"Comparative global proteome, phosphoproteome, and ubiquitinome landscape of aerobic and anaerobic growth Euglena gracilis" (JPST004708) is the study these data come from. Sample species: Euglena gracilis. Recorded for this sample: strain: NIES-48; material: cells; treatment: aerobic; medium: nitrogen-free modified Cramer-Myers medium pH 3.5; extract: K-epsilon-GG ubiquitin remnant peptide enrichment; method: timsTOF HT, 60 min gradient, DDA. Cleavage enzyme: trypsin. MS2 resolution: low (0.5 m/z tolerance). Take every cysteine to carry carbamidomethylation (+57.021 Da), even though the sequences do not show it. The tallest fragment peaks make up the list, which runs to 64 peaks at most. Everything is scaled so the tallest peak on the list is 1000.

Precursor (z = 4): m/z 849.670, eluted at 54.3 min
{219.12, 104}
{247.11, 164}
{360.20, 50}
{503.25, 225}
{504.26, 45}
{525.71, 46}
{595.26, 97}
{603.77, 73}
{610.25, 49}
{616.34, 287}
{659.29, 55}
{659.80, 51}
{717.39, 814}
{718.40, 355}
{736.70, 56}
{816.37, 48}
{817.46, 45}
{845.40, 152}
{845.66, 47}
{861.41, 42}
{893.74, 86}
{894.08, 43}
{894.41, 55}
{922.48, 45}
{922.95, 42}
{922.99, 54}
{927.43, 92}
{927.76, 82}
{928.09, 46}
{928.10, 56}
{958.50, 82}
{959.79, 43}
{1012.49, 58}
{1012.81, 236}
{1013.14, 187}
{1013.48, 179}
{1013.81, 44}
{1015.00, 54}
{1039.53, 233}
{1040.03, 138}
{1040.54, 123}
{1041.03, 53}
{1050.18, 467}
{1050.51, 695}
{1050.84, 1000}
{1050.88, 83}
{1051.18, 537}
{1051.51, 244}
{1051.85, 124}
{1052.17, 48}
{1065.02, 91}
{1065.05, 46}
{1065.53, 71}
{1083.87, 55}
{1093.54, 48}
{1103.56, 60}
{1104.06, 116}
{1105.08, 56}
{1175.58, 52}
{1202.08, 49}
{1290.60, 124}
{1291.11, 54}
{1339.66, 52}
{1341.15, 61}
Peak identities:
y(4): 503.25
y(5) +L: 616.34
y(6) +T: 717.39
y(7) +V: 816.37
y(16)(2+): 922.48
y(18)(2+) +YA: 1039.53
y(19)(2+) +Q: 1104.06
y(27)(3+): 1012.81
y(28)(3+) +L: 1050.51
b(2) +FV: 247.11
b(3) +L: 360.20
b(11)(2+): 595.26
b(12)(2+) +Q: 659.29
b(19)(2+): 1065.02
b(20)(2+) +G: 1093.54
b(23)(2+) +YDD: 1290.60
b(24)(2+) +V: 1339.66
b(24)(3+): 893.74
a(2): 219.12
b(9)-H2O or b(25)(3+): 927.43
y(4) 13C: 504.26
y(6) 13C: 718.40
Proposed sequence: FVLSSGHGCMLQYALLHLTGYDDVTLDQLK at M+1
Reliability: 40%
Also possible: FVLSSGHGCMLQ[+0.9840]YALLHLTGYDDVTLDQLK (30%)
Deamidation and a 13C precursor both add about 1 Da.
Precursor neutral mass: 3394.651 Da (M+1 peak)